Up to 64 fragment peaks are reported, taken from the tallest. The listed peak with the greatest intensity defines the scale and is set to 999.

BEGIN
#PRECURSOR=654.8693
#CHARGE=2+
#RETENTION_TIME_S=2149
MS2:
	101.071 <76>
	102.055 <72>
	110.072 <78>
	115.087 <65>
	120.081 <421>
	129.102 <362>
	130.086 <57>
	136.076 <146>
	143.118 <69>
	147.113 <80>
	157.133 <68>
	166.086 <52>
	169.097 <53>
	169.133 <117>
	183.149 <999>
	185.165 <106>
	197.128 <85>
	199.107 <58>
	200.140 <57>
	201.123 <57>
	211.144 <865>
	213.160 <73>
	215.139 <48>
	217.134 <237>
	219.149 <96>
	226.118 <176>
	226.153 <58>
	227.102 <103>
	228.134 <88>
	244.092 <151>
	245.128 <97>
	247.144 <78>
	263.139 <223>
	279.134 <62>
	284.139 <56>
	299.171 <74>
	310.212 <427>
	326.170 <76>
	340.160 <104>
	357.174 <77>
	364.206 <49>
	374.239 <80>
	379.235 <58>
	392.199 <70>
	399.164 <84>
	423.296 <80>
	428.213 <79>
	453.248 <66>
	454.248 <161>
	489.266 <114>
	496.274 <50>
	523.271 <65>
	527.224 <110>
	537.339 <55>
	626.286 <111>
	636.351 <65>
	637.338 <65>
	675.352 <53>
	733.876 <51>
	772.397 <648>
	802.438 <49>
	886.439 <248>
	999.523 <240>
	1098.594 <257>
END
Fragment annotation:
147.113 y1 +K
374.239 y3 +QV
489.266 y4 +D
675.352 y5 +W
772.397 y6 +P
886.439 y7 +N
999.523 y8 +L
1098.594 y9 +V
211.144 b2 +PI
310.212 b3 +V
423.296 b4 +L
537.339 b5 +N
129.102 y1-H2O
130.086 y1-NH3
183.149 a2
185.165 internal-IV-CO
200.140 internal-LN-CO
213.160 internal-IV
228.134 internal-LN
244.092 internal-DQ
284.139 internal-PW
399.164 internal-PWD
527.224 internal-PWDQ
101.071 imm(Q)
Sequence: PIVLNPWDQVK
Assignment confidence: firm, 99%
Not ruled out: -
Mods: none; Formula: C62H97N15O16; Precursor error: +0.2 ppm; Cleavages seen: 8 of 10; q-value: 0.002; Measured neutral mass: 1307.724 Da; Cleavage: one end was not made by the enzyme

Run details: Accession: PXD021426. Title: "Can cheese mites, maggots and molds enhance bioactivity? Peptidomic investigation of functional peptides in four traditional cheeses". The study covers Bos taurus and Ovis aries. Experimental condition: material: cheese; extract: water extract, Folch upper phase, C18 SPE peptides. Enzyme: trypsin. Analysis was carried out on Q Exactive.